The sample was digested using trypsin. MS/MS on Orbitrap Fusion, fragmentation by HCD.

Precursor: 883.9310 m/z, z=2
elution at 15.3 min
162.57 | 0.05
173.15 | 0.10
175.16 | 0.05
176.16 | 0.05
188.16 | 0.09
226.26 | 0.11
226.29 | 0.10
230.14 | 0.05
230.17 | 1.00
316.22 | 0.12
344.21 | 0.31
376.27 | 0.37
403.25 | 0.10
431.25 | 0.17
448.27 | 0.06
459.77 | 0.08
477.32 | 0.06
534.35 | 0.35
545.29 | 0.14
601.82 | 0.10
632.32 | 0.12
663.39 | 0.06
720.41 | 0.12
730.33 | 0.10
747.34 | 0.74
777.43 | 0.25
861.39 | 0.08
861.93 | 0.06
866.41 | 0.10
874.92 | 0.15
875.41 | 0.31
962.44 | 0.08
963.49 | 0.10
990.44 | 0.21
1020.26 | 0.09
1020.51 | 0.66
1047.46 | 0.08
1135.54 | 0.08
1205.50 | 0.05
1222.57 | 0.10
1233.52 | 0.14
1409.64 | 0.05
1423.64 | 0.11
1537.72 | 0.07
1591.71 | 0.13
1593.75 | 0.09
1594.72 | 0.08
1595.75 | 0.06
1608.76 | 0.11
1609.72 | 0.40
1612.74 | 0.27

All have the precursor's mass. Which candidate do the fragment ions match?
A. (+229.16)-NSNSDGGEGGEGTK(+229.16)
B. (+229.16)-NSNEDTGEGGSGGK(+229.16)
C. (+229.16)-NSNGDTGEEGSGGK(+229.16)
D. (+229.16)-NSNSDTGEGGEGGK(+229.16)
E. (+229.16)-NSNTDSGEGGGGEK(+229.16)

A.

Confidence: 99%
Explained peaks:
376.27: y(1)
477.32: y(2)
534.35: y(3)
663.39: y(4)
720.41: y(5)
777.43: y(6)
963.49: y(8)
1020.51: y(9)
1135.54: y(10)
1222.57: y(11)
1423.64: y(13)
344.21: b(1)
431.25: b(2)
545.29: b(3)
632.32: b(4)
747.34: b(5)
861.39: b(7)
990.44: b(8)
1047.46: b(9)
1233.52: b(11)
730.33: b(5)-17
316.22: a(1)
403.25: a(2)
962.44: a(8)
874.92: precursor-18^2
875.41: precursor-17^2
230.17: tag ion